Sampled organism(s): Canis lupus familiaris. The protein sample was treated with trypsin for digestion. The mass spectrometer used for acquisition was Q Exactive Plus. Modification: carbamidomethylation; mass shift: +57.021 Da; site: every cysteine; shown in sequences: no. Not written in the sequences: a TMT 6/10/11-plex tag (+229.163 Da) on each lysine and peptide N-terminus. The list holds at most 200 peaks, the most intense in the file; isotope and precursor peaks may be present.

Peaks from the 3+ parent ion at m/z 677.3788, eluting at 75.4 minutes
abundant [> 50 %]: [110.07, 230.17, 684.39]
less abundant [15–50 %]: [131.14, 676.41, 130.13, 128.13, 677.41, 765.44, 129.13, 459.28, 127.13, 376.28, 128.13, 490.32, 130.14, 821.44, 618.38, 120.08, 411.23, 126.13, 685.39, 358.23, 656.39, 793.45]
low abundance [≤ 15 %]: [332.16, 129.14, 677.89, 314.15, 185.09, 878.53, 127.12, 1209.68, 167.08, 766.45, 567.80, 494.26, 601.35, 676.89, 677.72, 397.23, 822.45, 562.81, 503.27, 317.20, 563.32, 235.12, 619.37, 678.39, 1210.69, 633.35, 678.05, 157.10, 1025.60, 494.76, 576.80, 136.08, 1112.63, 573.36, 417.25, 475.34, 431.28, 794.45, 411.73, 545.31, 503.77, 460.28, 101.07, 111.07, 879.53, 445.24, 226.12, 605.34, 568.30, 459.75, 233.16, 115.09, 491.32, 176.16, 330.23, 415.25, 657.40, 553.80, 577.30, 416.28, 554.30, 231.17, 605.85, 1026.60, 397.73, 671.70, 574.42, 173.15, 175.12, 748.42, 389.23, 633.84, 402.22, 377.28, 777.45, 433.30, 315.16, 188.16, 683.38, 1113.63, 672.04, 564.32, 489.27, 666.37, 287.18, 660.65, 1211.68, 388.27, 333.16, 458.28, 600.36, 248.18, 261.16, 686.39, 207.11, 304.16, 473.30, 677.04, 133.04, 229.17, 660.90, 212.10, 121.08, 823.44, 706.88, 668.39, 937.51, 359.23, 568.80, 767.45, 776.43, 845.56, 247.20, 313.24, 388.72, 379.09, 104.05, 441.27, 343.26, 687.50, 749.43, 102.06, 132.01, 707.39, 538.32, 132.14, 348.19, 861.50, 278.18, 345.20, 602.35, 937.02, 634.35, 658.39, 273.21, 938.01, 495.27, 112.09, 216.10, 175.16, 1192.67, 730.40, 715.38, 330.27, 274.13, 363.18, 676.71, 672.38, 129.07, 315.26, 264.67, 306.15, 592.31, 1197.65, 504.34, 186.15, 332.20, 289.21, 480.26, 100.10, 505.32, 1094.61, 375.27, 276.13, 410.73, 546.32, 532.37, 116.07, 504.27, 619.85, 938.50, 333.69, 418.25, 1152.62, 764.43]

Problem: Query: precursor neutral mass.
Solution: Neutral mass: 2029.115 Da; formula: (m/z − 1.00728) × 3.

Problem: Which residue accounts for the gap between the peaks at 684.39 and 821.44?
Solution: They sit 137.05 apart, and that matches histidine (H) (residue mass 137.06).

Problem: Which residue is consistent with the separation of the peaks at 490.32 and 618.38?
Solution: Difference 128.06, in line with glutamine (Q) (residue mass 128.06).

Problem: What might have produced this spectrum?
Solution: QTPQHPSFLFQNK - 99%

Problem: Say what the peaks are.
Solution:
376.28,y1
490.32,y2
618.38,y3
765.44,y4
878.53,y5
1025.60,y6
1112.63,y7
1209.68,y8
605.34,y8^2
358.23,b1
459.28,b2
684.39,b4
821.44,b5
411.23,b5^2
459.75,b6^2
503.27,b7^2
576.80,b8^2
633.35,b9^2
706.88,b10^2
473.30,y2-17
600.36,y3-18
601.35,y3-17
748.42,y4-17
861.50,y5-17
1094.61,y7-18
441.27,b2-18
538.32,b3-18
402.22,b5-18^2
494.26,b7-18^2
567.80,b8-18^2
330.23,a1
431.28,a2
656.39,a4
793.45,a5
671.70,prec-17^3
157.10,internal-PS-28
167.08,internal-PS-18
185.09,internal-PS
226.12,internal-PQ
233.16,internal-FL-28
261.16,internal-FL
276.13,internal-FQ
314.15,internal-PSF-18
332.16,internal-PSF
348.19,internal-SFL
363.18,internal-PQH
445.24,internal-PSFL
592.31,internal-PSFLF
101.07,imm. Q
110.07,imm. H
120.08,imm. F
230.17,whole tag
126.13,reporter ion
127.12,reporter ion
127.13,reporter ion
128.13,reporter ion
128.13,reporter ion
129.13,reporter ion
129.14,reporter ion
130.13,reporter ion
130.14,reporter ion
131.14,reporter ion
111.07,imm. H isotope
121.08,imm. F isotope
132.14,reporter ion isotope
231.17,whole tag isotope
315.16,internal-PSF-18 isotope
333.16,internal-PSF isotope
359.23,b1 isotope
377.28,y1 isotope
411.73,b5^2 isotope
460.28,b2 isotope
491.32,y2 isotope
494.76,b7-18^2 isotope
495.27,b7-18^2 2nd isotope
503.77,b7^2 isotope
504.27,b7^2 2nd isotope
568.30,b8-18^2 isotope
568.80,b8-18^2 2nd isotope
577.30,b8^2 isotope
602.35,y3-17 isotope
605.85,y8^2 isotope
657.40,a4 isotope
672.04,prec-17^3 isotope
672.38,prec-17^3 2nd isotope
685.39,b4 isotope
686.39,b4 2nd isotope
707.39,b10^2 isotope
749.43,y4-17 isotope
766.45,y4 isotope
767.45,y4 2nd isotope
794.45,a5 isotope
822.45,b5 isotope
879.53,y5 isotope
1026.60,y6 isotope
1113.63,y7 isotope
1210.69,y8 isotope

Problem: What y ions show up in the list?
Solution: y1, y2, y3, y4, y5, y6, y7 and y8.

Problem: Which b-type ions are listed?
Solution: b1, b2, b4, b5, b6, b7, b8, b9 and b10.